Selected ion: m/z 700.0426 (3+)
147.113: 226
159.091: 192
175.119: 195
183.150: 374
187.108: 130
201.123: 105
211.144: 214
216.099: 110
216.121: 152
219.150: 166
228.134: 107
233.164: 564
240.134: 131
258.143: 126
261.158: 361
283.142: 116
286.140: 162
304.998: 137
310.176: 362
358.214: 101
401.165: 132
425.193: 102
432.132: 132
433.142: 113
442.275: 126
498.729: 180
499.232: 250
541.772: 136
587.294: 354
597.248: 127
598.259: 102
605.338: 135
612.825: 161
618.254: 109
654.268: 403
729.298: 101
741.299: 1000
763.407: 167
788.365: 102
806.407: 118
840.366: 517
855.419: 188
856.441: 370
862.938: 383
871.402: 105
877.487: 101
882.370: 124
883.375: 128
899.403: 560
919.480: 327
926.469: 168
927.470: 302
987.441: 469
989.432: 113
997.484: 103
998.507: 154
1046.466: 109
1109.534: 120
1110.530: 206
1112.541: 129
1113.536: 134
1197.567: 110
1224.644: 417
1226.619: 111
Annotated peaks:
- y1, 175.119
- y6, 763.407
- y10, 1224.644
- y10++, 612.825
- y14++, 862.938
- y15++, 919.480
- b2, 261.158
- a2, 233.164
Match: LFINEEKPHNIQEAIFR
Assignment confidence: high, 90%
Lower-ranked matches: none found
PTMs: none | Elemental formula: C96H148N26O27 | Error: +2.5 ppm | Intensity explained: 19% | Cleavages seen: 5 of 16 | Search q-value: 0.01 | Residues the ladder does not order: L1-F2, N4-K7, P8-I11, Q12-F16

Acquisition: Proteolytic enzyme: trypsin. Spectra from Q Exactive HF-X, fragmentation method HCD.